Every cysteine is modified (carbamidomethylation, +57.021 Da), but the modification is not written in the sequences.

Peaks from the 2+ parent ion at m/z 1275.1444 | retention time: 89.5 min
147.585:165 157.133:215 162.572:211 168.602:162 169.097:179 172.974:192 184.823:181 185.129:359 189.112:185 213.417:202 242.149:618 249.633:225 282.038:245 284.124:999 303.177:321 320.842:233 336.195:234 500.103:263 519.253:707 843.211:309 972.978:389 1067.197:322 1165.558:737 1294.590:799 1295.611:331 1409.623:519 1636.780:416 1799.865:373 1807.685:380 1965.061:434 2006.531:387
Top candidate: ALGLPADIYLIDEPSAYLDSEQR (probable, 90%)
Mods: none
Elemental formula: C114H177N27O39
Calculated monoisotopic mass: 2548.2697 Da
Precursor error: +1.8 ppm
Intensity explained: 47%
Backbone bonds with an ion: 7 of 22
Organism: Madurella mycetomatis
Observed mass: 2548.274 Da
Assignments:
147.585 165 unassigned
157.133 215 a_2
162.572 211 unassigned
168.602 162 unassigned
169.097 179 unassigned
172.974 192 unassigned
184.823 181 unassigned
185.129 359 b_2
189.112 185 unassigned
213.417 202 unassigned
242.149 618 b_3
249.633 225 unassigned
282.038 245 unassigned
284.124 999 internal PAD
303.177 321 y_2
320.842 233 unassigned
336.195 234 unassigned
500.103 263 unassigned
519.253 707 y_4
843.211 309 unassigned
972.978 389 unassigned
1067.197 322 unassigned
1165.558 737 y_10
1294.590 799 y_11
1295.611 331 unassigned
1409.623 519 y_12
1636.780 416 unassigned
1799.865 373 unassigned
1807.685 380 unassigned
1965.061 434 unassigned
2006.531 387 unassigned

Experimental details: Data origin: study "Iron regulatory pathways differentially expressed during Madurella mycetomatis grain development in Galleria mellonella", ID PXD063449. Source organism: Madurella mycetomatis. The sample: strain: MM55; material: mycelia; treatment: iron limitation; time: 7 days; medium: iron-deplete yeast nitrogen base with glucose and glutamine, pH 6.5; extract: SDS lysate, FASP tryptic digest. Digestion protease: trypsin. Mass spectrometer Q Exactive, fragmentation HCD.